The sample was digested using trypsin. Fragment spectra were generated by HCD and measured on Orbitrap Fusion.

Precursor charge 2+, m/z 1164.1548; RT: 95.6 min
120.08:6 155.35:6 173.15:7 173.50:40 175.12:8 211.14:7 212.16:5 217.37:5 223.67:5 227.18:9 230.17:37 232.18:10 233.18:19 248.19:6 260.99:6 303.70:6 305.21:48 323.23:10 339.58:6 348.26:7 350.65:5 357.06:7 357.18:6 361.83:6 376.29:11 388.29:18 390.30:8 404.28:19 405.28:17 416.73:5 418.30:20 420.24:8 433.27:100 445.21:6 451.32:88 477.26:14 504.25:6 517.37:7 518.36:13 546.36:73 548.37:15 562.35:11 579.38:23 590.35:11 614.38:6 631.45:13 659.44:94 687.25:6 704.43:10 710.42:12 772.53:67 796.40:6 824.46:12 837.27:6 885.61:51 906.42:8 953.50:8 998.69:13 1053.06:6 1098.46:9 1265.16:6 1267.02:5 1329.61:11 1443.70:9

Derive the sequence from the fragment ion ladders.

The 2+ precursor at m/z 1164.1548 corresponds to a neutral mass of 2326.295 Da.

We read the y series from the C-terminus, starting from water plus a proton (19.018):
y1 451.32: +432.30 = K(+304.21)
y2 579.38: +128.06 = Q
y3 710.42: +131.04 = M
y4 824.46: +114.04 = N
y5 953.50: +129.04 = E
y ion 1329.61: +376.11 = a gap, left open
Remaining mass between the last y ion and MH+: 997.69 = a gap, left open

With a proton (1.007) as the starting point, the b ladder from the N-terminus reads:
b1 433.27: +432.26 = Q with the terminal +304.21
b2 546.36: +113.09 = L/I
b3 659.44: +113.08 = L/I
b4 772.53: +113.09 = L/I
b5 885.61: +113.08 = L/I
b6 998.69: +113.08 = L/I

From these steps alone: (tmtpro)-QLLLLL[376.11 Da]ENMQK(tmtpro). I and L are not distinguished.

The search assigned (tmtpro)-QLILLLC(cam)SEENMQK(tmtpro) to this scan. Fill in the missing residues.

376.11: C(cam)SE, 376.105 by calculation
Total: 2326.289 Da calculated, 2326.295 Da from the precursor.

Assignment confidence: almost certain
Peak assignments: 433.27 -> b1, 659.44 -> b3, 451.32 -> y1, 546.36 -> b2, 772.53 -> b4, 885.61 -> b5, 305.21 -> cleaved tag, 579.38 -> y2, 405.28 -> a1, 518.36 -> a2, 998.69 -> b6, 631.45 -> a3, 710.42 -> y3, 824.46 -> y4, 562.35 -> y2-17, 1329.61 -> y8, 227.18 -> int. LI, 953.50 -> y5